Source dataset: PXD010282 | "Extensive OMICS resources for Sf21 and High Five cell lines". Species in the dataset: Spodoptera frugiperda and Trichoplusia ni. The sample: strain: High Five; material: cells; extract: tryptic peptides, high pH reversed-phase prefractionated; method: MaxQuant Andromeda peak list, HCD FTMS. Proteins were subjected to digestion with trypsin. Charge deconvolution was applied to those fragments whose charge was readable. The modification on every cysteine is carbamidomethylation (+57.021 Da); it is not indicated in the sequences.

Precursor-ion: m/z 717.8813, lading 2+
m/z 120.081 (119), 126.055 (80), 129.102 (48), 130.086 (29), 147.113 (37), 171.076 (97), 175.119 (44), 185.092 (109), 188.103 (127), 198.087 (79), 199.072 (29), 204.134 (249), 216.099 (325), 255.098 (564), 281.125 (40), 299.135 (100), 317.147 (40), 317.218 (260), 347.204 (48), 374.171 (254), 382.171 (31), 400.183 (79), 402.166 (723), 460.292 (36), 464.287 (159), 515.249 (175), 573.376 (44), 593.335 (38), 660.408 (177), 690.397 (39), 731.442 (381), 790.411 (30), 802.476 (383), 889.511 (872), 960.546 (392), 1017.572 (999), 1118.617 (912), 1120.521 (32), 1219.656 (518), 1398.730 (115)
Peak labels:
1017.572 y11
1118.617 y12
889.511 y9
1219.656 y13
960.546 y10
802.476 y8
731.442 y7
216.099 b2
660.408 y6
188.103 a2
299.135 b3-H2O
400.183 b4-H2O
198.087 b2-H2O
347.204 y3
175.119 y1
573.376 y5
317.147 b3
460.292 y4
199.072 b2-NH3
Candidates:
1. NTTTGASAASLLATR - confident
Elemental formula: C58H103N19O23 | Error: +0.4 ppm | Share of listed intensity explained: 63% | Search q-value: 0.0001 | Precursor neutral mass: 1433.748 Da